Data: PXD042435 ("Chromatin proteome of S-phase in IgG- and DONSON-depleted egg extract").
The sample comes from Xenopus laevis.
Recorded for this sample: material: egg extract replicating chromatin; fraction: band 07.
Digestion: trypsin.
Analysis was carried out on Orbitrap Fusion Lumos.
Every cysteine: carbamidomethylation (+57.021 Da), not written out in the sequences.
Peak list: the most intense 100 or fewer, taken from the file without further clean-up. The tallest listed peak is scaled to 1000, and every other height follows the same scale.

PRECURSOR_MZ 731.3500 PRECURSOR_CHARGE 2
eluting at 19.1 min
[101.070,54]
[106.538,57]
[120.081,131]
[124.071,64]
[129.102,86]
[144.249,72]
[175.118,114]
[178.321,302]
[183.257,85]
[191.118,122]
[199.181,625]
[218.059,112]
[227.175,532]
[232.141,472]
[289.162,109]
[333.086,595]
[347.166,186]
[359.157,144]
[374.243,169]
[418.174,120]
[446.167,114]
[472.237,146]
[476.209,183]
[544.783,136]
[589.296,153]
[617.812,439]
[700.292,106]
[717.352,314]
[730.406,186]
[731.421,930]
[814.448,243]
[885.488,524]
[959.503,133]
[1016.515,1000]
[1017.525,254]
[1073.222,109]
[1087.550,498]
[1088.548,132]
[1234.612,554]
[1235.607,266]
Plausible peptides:
  CGDLMAAQQVVNR - near certain, 99%
Modified residues: only the fixed ones | Bonds covered: 7 of 12 | Order not fixed by the main ion series: C1-G2, A7-V11
Assigned peaks: 1016.52: y9; 333.09: b3; 885.49: y8; 1017.53: y9 isotope; 814.45: y7; 418.17: a4; 446.17: b4; 175.12: y1; 218.06: b2; 289.16: y2; 101.07: imm Q